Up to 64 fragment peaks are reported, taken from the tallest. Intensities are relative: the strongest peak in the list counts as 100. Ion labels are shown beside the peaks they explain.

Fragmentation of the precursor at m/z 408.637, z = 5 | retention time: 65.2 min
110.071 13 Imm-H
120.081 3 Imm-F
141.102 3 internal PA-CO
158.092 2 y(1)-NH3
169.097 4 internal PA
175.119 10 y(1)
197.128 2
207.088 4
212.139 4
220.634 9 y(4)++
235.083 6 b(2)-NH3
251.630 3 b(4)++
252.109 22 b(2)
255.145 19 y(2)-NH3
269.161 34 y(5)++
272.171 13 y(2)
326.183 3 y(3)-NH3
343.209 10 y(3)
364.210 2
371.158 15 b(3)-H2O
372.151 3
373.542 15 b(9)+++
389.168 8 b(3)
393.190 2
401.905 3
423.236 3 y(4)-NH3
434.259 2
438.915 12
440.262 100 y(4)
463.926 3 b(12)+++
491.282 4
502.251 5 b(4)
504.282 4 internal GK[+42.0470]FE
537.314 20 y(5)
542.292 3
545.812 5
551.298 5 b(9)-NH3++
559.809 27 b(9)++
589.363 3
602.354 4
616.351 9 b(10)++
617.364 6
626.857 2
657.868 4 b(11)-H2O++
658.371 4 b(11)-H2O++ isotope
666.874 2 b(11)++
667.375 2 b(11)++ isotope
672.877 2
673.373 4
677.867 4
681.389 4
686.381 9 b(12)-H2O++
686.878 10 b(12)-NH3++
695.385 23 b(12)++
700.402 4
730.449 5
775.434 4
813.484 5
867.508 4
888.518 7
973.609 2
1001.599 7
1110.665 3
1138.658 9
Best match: HNHLLGK[+42.0470]FELTGIPPAPR (probable)
Modifications: trimethylation on K7
Molecular formula: C95H151N27O23
Monoisotopic mass: 2038.1476 Da
Intensity explained: 77%
Backbone bonds with an ion: 12 of 17
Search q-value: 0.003
Protein match: Chaperonin protein BiP (TGME49_311720, A0A125YJG5)

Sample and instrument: Sample from Toxoplasma gondii ME49. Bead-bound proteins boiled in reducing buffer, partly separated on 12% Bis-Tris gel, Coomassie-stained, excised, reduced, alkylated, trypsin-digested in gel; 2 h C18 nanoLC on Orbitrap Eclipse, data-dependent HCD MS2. Sample details: strain: ME49; extract: in-gel tryptic digest. Digestion enzyme: trypsin. The mass spectrometer used for acquisition was Orbitrap Eclipse.